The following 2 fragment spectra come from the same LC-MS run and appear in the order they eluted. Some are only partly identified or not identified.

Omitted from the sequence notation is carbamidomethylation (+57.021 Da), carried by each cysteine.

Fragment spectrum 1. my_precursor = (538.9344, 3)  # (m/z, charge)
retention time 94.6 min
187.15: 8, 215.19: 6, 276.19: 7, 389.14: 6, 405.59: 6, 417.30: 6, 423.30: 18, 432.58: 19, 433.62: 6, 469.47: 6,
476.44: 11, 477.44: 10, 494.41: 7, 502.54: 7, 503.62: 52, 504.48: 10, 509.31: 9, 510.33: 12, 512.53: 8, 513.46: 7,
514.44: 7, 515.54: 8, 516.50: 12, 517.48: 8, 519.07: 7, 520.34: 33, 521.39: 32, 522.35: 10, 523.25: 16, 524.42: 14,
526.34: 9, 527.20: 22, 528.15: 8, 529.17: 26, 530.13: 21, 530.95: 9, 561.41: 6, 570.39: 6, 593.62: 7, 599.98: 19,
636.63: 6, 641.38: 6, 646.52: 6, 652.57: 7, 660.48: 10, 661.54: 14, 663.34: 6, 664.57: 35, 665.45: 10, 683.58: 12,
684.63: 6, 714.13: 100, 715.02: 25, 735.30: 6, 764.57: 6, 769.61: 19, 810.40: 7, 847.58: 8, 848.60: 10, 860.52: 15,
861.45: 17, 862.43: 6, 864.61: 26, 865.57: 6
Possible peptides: {"STVELFKFQ(+0.98)EEEK": "90%"}
Modifications: deamidation on Q9
Bonds covered: 7 of 12
Protein: Serum paraoxonase/arylesterase 1 (PON1, P27169)
Organism: Homo sapiens
Matched peaks: y11++ = 714.13, y10++ = 664.57, y9++ = 599.98, b11-H2O++ = 661.54, y6 = 810.40, y2 = 276.19, y12++ = 764.57, b4 = 417.30, y5 = 663.34, y6++ = 405.59

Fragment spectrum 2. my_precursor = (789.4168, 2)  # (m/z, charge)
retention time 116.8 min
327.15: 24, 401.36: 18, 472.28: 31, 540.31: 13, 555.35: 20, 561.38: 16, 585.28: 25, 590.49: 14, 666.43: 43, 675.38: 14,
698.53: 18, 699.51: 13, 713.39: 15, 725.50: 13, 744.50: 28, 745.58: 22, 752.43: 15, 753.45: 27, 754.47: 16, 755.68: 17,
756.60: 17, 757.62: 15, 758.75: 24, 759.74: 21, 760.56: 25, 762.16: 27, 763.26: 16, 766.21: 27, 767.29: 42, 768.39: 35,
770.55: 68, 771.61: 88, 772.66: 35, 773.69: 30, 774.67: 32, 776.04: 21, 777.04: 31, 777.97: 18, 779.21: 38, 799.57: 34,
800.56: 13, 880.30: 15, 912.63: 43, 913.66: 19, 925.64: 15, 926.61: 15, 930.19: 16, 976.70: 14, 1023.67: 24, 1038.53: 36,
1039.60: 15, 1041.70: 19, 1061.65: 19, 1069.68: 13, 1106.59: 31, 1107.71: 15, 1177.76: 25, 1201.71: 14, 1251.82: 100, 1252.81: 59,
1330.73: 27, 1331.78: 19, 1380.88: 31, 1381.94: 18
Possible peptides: {"RPWN(+0.98)VASLIYETK": "45%", "none of these": "55%"}
Matched peaks: b9 = 1038.53, b11 = 1330.73, y6 = 766.21, y9 = 1023.67, b4 = 555.35, b11 isotope = 1331.78, b9 isotope = 1039.60, b8 = 925.64, b10 = 1201.71, b6 = 725.50, y4 = 540.31

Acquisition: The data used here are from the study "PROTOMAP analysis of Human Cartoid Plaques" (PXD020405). Sample from Homo sapiens. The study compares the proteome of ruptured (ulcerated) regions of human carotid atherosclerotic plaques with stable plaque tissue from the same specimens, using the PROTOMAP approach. 100 µg protein extract separated on 10% SDS-PAGE; each lane cut into 22 bands, in-gel trypsin digestion; label-free LC-MS/MS on LTQ or LTQ Orbitrap Velos. The sample: material: carotid atherosclerotic plaque tissue; clinical group: carotid atherosclerosis; method: SDS-PAGE in-gel tryptic digest, label-free LC-MS/MS; fraction: gel band 1. Peptides were generated by digestion with trypsin. The fragments were produced by CID. The fragment scans are low resolution (about ±0.5 m/z).